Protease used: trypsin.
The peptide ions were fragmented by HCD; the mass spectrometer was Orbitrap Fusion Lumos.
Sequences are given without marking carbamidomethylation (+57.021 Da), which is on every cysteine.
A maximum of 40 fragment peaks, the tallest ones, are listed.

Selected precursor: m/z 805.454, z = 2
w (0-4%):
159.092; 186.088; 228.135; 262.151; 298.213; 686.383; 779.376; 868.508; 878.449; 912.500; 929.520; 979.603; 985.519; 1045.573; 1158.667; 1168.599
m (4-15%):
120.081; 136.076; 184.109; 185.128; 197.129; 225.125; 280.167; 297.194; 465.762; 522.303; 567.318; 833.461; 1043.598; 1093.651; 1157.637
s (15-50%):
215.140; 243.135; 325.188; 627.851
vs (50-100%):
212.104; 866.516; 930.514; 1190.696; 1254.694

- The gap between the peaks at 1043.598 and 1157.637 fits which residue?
  Subtraction gives 114.039, which matches the residue mass of asparagine (N) (114.043).

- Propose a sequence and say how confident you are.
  {"ELIPNIPFQM(ox)LLR(+10)": "confident, 99%"}

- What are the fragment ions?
  120.081 is immonium F | 184.109 is internal-PN-CO | 185.128 is y1 | 212.104 is internal-PN | 215.140 is a2 | 225.125 is b2-H2O | 228.135 is internal-NI | 243.135 is b2 | 298.213 is y2 | 325.188 is internal-IPN | 465.762 is y7++ | 522.303 is y8++ | 567.318 is b5 | 627.851 is y10++ | 833.461 is y6 | 866.516 is y7-CH4SO | 930.514 is y7 | 979.603 is y8-CH4SO | 1043.598 is y8 | 1093.651 is y9-CH4SO | 1157.637 is y9 | 1190.696 is y10-CH4SO | 1254.694 is y10

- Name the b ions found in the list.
  b2 and b5.

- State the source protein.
  Pyruvate carboxylase, mitochondrial (PC, P11498), residues 632 to 644.

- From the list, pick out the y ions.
  y1, y2, y6, y7, y8, y9 and y10.

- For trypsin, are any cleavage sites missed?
  The peptide contains none.